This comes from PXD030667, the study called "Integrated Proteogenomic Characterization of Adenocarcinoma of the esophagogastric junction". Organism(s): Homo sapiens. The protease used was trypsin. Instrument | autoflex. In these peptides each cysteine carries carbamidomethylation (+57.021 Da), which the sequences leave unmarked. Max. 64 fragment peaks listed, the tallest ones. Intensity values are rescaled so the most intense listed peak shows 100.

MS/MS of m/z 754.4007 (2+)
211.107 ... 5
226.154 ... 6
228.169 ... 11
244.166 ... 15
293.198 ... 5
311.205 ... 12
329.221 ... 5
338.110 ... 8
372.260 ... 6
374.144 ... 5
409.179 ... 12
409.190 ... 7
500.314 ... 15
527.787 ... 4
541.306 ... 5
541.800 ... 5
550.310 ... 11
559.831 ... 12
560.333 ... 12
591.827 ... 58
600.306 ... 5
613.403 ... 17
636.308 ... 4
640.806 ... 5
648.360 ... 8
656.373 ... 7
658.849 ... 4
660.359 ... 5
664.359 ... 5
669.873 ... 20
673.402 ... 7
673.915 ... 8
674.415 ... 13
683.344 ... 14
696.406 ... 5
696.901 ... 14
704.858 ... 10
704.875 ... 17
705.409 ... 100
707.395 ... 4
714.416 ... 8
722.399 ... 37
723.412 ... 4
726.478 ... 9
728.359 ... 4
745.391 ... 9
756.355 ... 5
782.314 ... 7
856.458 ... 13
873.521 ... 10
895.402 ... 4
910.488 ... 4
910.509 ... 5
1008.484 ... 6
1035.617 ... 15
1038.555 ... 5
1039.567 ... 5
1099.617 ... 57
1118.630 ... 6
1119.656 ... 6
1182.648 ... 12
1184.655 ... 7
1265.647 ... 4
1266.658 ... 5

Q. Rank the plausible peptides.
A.
#1 VKT(ph)PEM(ox)IIQKPK | 99%

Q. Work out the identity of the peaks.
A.
226.15  y2-18
228.17  b2
244.17  y2
311.21  b3-98
372.26  y3
409.19  b3
500.31  y4
541.31  y9-18^2
541.80  y9-17^2
550.31  y9^2
591.83  y10-98^2
600.31  int PEM(ox)II
613.40  y5
704.88  y11^2
705.41  p-98^2
722.40  p-64^2
726.48  y6
728.36  int PEM(ox)IIQ
745.39  p-18^2
782.31  b6
873.52  y7
895.40  b7
910.51  b8-98
1008.48  b8
1035.62  y9-64
1038.56  b9-98
1039.57  b9-98 isotope
1099.62  y9
1182.65  y10-98

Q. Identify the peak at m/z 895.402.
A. The peak at m/z 895.402 is b7: the first 7 residues (VKTPEMI), charge 1+.

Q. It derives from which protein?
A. Neuroblast differentiation-associated protein AHNAK (AHNAK, Q09666), residues 488 to 499.

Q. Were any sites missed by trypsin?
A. 1 in total, after K2.

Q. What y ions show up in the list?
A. y2, y3, y4, y5, y6, y7, y9 and y11.